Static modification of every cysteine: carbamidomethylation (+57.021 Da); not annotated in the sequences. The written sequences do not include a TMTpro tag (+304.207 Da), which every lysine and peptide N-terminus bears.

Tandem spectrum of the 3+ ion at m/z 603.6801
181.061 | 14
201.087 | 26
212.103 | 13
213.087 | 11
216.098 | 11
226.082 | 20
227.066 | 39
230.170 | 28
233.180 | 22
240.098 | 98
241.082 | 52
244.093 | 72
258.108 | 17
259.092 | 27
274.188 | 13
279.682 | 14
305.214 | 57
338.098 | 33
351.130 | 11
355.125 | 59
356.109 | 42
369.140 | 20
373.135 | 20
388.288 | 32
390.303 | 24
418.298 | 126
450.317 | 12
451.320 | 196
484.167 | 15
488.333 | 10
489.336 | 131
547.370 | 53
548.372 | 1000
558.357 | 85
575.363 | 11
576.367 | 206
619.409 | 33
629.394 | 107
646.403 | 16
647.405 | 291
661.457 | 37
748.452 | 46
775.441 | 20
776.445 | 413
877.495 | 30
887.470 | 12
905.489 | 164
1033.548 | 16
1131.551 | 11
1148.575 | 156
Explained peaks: y1 (451.320), y2 (548.372), y3 (661.457), b1 (418.298), b2 (489.336), b3 (576.367), b4 (647.405), b5 (776.445), b6 (905.489), b7 (1033.548), b8 (1148.575), b3-H2O (558.357), b4-H2O (629.394), b8-NH3 (1131.551), a1 (390.303), a4 (619.409), a5 (748.452), a6 (877.495), int AE (201.087), int QD-CO (216.098), int EQ-H2O (240.098), int EE-H2O (241.082), int QD (244.093), int EQ (258.108), int EE (259.092), int EQD-H2O (355.125), int EQD (373.135), intact tag (305.214)
Peptide matches: {"LASAEEQDLPK": "secure, 99%"}
Monoisotopic mass: 1808.0177 Da
Explained intensity: 88%
Bonds covered: 10 of 10
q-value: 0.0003

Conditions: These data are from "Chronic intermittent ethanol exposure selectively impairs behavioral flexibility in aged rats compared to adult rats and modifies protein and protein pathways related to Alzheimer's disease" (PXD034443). This one is from Rattus norvegicus. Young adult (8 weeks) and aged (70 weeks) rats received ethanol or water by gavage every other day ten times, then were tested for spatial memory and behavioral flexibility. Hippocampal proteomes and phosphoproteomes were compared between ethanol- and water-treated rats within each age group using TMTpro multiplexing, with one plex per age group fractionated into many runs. Conditions of this sample: material: hippocampus; time: aged (70 weeks old at start); tmt mix: ethanol gavage and water gavage rats; fraction: 20. Proteins were digested with trypsin. The instrument in this experiment was Q Exactive HF.